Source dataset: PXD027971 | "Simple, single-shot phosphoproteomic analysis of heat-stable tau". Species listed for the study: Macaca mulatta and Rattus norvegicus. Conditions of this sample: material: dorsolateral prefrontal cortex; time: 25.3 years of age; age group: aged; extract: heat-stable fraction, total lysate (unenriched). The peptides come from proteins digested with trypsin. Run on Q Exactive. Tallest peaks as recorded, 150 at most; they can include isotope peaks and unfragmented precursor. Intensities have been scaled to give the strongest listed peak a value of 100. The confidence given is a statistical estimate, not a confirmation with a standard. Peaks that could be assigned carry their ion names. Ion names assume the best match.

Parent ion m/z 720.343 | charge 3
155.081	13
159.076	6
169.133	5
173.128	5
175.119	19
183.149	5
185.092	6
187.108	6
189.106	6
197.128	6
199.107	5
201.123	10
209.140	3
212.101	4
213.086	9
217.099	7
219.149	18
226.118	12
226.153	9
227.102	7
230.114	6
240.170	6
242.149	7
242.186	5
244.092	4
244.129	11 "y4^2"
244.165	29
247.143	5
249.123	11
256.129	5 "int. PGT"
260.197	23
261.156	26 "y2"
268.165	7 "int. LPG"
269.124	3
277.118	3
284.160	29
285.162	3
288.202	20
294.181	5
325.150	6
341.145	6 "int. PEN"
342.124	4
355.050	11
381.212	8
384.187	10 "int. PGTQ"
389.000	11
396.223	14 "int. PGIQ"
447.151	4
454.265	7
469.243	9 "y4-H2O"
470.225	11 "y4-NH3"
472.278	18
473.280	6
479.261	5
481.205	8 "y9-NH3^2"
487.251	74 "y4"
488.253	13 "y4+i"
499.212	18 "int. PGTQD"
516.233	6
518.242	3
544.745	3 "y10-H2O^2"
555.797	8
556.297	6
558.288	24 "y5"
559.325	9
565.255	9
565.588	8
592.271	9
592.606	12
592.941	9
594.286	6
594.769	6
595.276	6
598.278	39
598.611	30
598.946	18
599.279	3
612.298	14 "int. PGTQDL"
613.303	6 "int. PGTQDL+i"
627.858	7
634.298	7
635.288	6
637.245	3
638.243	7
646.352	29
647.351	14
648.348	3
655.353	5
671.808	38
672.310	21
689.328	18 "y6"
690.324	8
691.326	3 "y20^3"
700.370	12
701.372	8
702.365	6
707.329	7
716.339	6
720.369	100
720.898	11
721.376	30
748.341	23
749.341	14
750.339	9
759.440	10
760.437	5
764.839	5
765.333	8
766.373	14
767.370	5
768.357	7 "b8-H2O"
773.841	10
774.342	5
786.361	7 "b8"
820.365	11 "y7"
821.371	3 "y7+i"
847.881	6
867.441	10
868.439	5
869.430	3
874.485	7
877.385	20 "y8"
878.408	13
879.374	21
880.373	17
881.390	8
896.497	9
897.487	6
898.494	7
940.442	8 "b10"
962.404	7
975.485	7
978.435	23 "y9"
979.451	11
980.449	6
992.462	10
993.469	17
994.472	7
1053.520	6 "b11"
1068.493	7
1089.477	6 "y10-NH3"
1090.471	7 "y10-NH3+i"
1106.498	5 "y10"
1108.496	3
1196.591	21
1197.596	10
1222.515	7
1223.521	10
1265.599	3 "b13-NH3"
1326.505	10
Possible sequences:
- SSPGTQDLPGIQTGMMAPENK - 0.99
Chemical formula: C89H147N25O33S2; Share of listed intensity explained: 23%; Backbone bonds with an ion: 11 of 20; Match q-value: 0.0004; Protein match: Centrosomal protein of 170 kDa (CEP170, H9G2K0)